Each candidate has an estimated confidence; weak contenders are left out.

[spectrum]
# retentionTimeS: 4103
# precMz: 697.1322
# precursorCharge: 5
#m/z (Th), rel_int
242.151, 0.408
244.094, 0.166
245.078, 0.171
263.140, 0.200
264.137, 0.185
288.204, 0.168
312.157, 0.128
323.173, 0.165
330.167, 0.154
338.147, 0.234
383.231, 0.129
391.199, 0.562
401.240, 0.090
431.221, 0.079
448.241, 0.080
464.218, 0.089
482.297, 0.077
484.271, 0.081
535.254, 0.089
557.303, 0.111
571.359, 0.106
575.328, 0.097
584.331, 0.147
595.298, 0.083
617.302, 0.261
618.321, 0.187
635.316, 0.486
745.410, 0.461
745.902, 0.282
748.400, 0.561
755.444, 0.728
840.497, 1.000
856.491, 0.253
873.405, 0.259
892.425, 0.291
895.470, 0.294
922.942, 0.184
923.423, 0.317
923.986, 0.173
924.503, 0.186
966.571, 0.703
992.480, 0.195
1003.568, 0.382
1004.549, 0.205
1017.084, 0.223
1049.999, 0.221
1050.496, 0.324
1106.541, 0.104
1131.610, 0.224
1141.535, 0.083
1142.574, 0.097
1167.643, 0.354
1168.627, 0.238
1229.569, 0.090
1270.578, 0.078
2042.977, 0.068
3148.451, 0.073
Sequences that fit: {"EHAPSIIFMDEIDSIGSQRIEGEHGDSEVQR": "90%"}
Calculated mass: 3480.6216 Da | Precursor mass error: +0.9 ppm | Share of listed intensity explained: 26% | Order taken from the database: E1-A3, P4-I6, M9-D10, S14-I15, G16-E23, H24-D26, S27-R31
Labelled peaks: 338.15 is b3; 448.24 is b8 2+; 464.22 is y8 2+; 617.30 is b6-H2O; 618.32 is y5; 635.32 is b6; 748.40 is b7; 892.43 is y16 2+; 895.47 is b8; 992.48 is y18 2+; 1050.00 is y19 2+; 1050.50 is y19 2+ isotope; 1106.54 is y20 2+; 1141.54 is b10; 1270.58 is b11
Probably co-isolated: VTTVVTPPQPDVTPSPLSVR, 3+, precursor 697.39. Ions: 401.24 is b4; 571.36 is y5; 755.44 is y7; 856.49 is y8; 1167.64 is y11

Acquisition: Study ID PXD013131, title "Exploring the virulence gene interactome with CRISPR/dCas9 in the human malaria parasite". In terms of species, the sample is from Plasmodium falciparum 3D7. Sample details: strain: 3D7. The enzyme used for digestion was trypsin. Spectra were recorded on Q Exactive HF-X using HCD fragmentation.